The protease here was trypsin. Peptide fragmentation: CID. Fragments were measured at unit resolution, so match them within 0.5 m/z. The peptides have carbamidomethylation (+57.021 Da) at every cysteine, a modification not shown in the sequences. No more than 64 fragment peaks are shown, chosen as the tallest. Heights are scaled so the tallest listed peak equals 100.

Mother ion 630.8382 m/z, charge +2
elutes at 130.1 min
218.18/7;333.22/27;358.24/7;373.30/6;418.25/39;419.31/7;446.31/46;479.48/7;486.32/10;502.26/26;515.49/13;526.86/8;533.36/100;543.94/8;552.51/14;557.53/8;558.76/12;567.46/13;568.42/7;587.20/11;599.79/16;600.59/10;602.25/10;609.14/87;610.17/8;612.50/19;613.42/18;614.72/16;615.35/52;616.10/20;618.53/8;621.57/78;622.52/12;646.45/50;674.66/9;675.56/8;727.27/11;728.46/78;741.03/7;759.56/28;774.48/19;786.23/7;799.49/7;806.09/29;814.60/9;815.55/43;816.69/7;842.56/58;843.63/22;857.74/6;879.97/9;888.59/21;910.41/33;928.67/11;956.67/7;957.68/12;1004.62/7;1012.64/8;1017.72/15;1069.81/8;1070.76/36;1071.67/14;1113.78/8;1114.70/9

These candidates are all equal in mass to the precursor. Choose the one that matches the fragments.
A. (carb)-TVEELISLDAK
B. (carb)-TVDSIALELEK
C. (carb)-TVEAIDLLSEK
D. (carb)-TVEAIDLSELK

Option: A; peptide: (carb)-TVEELISLDAK. In terms of matched b and y ions, the counts are 16 for A, 5 for B, 6 for C and 6 for D.

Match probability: 0.90
Fragment assignments: 218.18 = y2, 333.22 = y3, 373.30 = b3, 446.31 = y4, 502.26 = b4, 533.36 = y5, 615.35 = b5, 621.57 = prec-H2O++, 646.45 = y6, 728.46 = b6, 759.56 = y7, 815.55 = b7, 816.69 = b7 13C, 888.59 = y8, 928.67 = b8, 1017.72 = y9, 1114.70 = b10